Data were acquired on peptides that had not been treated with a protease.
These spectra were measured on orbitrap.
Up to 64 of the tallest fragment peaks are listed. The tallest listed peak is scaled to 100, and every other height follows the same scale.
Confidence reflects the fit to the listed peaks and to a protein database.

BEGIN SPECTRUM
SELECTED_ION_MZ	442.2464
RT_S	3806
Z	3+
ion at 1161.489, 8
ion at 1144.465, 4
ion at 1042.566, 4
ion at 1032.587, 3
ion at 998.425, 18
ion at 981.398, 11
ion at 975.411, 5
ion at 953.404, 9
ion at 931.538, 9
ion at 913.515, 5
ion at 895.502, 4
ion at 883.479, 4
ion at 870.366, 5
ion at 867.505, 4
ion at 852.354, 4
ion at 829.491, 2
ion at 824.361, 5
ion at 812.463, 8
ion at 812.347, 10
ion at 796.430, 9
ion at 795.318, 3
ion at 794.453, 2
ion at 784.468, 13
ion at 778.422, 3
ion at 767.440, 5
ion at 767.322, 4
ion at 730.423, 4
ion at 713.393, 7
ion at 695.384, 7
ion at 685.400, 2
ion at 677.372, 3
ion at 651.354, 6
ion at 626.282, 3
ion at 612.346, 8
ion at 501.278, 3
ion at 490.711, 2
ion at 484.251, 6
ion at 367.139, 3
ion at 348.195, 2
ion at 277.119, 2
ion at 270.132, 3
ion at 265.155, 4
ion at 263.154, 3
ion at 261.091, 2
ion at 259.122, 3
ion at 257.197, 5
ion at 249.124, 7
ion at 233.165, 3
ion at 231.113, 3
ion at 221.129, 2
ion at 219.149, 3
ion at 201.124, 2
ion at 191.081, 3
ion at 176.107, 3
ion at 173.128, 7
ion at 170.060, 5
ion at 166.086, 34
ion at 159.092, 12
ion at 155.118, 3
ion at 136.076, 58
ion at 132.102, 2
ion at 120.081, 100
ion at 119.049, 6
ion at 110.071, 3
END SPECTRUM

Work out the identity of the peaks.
[(166.086, "y1"), (265.155, "y2"), (484.251, "b4"), (612.346, "b5"), (713.393, "b6"), (812.463, "b7"), (348.195, "y3-H2O"), (695.384, "b6-H2O"), (794.453, "b7-H2O"), (1042.566, "b9-H2O"), (685.400, "a6"), (784.468, "a7"), (120.081, "imm(F)")]

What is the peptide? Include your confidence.
RPTEKTVFTVF
Confidence: confident

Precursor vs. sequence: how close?
The deviation from the calculated m/z of 442.2468 is -1.0 ppm.

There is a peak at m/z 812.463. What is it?
m/z 812.463 is assigned as b7, that is, the first 7 residues (RPTEKTV), charge 1+.

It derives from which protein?
Gap junction beta-2 protein (GJB2, P29033), residues 184 to 194 (other genes whose proteins hold it: 1).